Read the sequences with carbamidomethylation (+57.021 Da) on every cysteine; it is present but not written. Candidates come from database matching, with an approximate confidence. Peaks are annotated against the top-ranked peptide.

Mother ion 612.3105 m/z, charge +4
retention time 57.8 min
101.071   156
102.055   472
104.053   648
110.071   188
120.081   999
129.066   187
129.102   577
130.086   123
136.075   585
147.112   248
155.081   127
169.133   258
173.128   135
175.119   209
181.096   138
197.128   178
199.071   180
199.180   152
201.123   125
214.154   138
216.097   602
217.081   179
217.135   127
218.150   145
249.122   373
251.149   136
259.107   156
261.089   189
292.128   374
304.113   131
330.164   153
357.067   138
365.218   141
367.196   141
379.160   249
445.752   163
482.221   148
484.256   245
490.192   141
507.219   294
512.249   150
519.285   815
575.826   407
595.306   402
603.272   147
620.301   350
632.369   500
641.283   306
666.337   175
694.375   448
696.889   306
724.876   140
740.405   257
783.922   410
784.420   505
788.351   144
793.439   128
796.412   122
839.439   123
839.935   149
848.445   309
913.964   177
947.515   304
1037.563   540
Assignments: 101.071 -> Imm-Q; 102.055 -> Imm-E; 104.053 -> Imm-M; 110.071 -> Imm-H; 120.081 -> Imm-F; 129.102 -> y1-H2O; 130.086 -> y1-NH3; 136.075 -> Imm-Y; 147.112 -> y1; 155.081 -> internal-PG; 199.071 -> b2-NH3; 201.123 -> y2-NH3; 216.097 -> b2; 217.081 -> internal-ES; 218.150 -> y2; 261.089 -> internal-ME; 292.128 -> internal-YQ; 304.113 -> internal-ESS; 330.164 -> internal-SEL; 365.218 -> y3; 379.160 -> b3; 490.192 -> b4-NH3; 507.219 -> b4; 519.285 -> y9(2+); 575.826 -> y10(2+); 603.272 -> b5-NH3; 620.301 -> b5; 632.369 -> y11(2+); 696.889 -> y12(2+); 740.405 -> y13(2+); 783.922 -> y14(2+); 784.420 -> y14(2+)+i; 839.439 -> y15-H2O(2+); 839.935 -> y15-NH3(2+); 848.445 -> y15(2+); 913.964 -> y16(2+); 1037.563 -> y9
Top candidate: TNYQIMESSELIPRPGHQFAK 99%
Molecular formula: C108H168N30O33S
Monoisotopic mass: 2445.2111 Da
Bond coverage: 14 of 20
Protein match: Spermatogenesis-associated protein 31H1 (SPATA31H1, Q68DN1)
Stretches of unproven order: T1-N2, P13-Q18

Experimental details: Origin (species): Homo sapiens. Experimental condition: material: ejaculated spermatozoa. Enzymatic digestion was performed using trypsin. Ions fragmented via HCD.